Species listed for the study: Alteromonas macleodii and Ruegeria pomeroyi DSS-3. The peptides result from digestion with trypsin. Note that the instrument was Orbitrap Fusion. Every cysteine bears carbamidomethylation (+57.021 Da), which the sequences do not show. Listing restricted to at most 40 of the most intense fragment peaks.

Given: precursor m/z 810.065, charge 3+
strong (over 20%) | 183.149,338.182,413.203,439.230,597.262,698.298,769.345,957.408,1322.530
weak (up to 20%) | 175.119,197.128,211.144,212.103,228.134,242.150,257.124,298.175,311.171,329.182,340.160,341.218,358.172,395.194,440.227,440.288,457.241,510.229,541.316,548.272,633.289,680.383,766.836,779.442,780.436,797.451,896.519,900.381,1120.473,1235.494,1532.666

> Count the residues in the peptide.
Length: 23 residues.

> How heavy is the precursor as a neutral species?
Multiplying (m/z − 1.00728) by 3 gives a neutral mass of 2427.173 Da.

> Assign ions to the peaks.
y1 175.119
int. PI-CO 183.149
int. VP 197.128
int. PI 211.144
int. VQ 228.134
int. QL 242.150
b3 257.124
int. PIS 298.175
int. QTV-H2O 311.171
int. QTV 329.182
y2 338.182
b4-H2O 340.160
int. VQL 341.218
b4 358.172
int. PISD 413.203
b5-H2O 439.230
int. VQLV 440.288
b5 457.241
y4 510.229
y5 597.262
int. PISDYG 633.289
y14++ 766.836
y7 769.345
b8-H2O 779.442
b8 797.451
b9 896.519
y8 900.381
y9 957.408
y10 1120.473
y11 1235.494
y12 1322.530
y14 1532.666

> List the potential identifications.
  GAQTVQLVVPISDYGMATSGDYR (99%)

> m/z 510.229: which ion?
The peak at m/z 510.229 is the ion y4, which here means the last 4 residues (GDYR), charge 1+.

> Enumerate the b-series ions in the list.
b3, b4, b5, b8 and b9.

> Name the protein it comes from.
FAD:protein FMN transferase (apbE, Q5LLK1, Ruegeria pomeroyi), residues 244 to 266.